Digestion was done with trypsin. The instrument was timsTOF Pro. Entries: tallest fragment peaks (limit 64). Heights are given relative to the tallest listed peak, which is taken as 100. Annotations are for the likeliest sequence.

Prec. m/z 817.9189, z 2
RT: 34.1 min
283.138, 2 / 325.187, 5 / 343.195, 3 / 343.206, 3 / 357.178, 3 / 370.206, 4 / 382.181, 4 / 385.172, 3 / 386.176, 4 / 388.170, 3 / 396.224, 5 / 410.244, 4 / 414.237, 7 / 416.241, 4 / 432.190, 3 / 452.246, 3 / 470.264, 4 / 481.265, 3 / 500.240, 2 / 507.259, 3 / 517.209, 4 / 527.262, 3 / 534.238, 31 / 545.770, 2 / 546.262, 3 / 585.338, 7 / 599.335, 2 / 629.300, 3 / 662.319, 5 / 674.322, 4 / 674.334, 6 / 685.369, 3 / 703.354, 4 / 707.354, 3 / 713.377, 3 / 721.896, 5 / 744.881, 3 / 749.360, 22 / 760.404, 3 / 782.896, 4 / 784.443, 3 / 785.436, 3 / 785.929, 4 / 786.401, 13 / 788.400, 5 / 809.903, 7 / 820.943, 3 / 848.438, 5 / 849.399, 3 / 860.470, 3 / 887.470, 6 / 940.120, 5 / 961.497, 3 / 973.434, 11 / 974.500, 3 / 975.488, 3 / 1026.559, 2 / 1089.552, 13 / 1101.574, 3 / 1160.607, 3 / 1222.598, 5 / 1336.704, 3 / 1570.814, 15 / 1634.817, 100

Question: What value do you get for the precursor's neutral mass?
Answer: That works out to 1633.823 Da: (m/z − 1.00728) × 2.

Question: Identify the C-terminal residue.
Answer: R = arginine.

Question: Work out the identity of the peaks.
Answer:
m/z 283.138: b4-H2O+
m/z 396.224: b5-H2O+
m/z 414.237: b5+
m/z 481.265: y8++
m/z 517.209: y4-NH3+
m/z 527.262: b6-H2O+
m/z 534.238: y4+
m/z 662.319: y5+
m/z 674.322: b7+
m/z 685.369: y6-CH4SO+
m/z 703.354: y12++
m/z 744.881: y13-H2O++
m/z 749.360: y6+
m/z 848.438: y7+
m/z 961.497: y8+
m/z 1026.559: y9-CH4SO+

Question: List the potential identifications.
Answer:
* AGTALMEIVSKPDM[Oxidation]R 99%

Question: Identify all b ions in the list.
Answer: b5 and b7.

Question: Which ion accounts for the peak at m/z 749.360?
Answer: That peak, m/z 749.360, is y6+: the last 6 residues (SKPDMR), charge 1+.

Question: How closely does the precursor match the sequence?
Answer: The calculated m/z equals 817.9157; accordingly, the error equals +4.0 ppm.